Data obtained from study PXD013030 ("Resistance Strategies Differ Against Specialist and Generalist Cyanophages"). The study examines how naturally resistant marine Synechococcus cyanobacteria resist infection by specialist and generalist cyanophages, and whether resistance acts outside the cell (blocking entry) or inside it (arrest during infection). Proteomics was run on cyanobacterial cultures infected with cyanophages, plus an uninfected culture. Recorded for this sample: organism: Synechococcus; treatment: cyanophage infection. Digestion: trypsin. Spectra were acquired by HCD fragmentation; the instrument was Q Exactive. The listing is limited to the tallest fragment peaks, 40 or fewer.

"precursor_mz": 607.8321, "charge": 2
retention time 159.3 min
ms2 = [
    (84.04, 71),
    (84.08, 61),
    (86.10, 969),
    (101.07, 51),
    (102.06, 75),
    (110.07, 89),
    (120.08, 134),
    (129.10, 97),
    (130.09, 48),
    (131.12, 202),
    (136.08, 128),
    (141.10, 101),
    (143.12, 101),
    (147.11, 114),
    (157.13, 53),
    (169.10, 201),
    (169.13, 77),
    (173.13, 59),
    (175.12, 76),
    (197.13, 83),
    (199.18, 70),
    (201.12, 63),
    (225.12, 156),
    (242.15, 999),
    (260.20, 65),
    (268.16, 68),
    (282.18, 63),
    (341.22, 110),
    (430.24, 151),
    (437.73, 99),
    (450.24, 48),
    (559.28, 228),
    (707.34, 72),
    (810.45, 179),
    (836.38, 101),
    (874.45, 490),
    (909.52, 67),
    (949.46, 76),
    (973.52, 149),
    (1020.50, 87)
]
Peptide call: LQVPSM[+15.9949]LPWK [0.90]
Chemical formula: C57H91N13O14S | Mass error: -2.7 ppm | Intensity explained: 65% | Backbone bonds with an ion: 4 of 9 | Measured neutral mass: 1213.650 Da | Stretches of unproven order: L1-Q2, P4-L7, P8-W9
Peak identities: y1 = 147.11, y3 = 430.24, y7 = 874.45, y7^2 = 437.73, y8 = 973.52, b2 = 242.15, b3 = 341.22, y1-H2O = 129.10, y1-NH3 = 130.09, y7-CH4SO = 810.45, y8-CH4SO = 909.52, b2-NH3 = 225.12, VP-CO internal = 169.13, VP internal = 197.13, Imm-Q-NH3 = 84.04, Imm-K-NH3 = 84.08, Imm-L/I = 86.10, Imm-Q = 101.07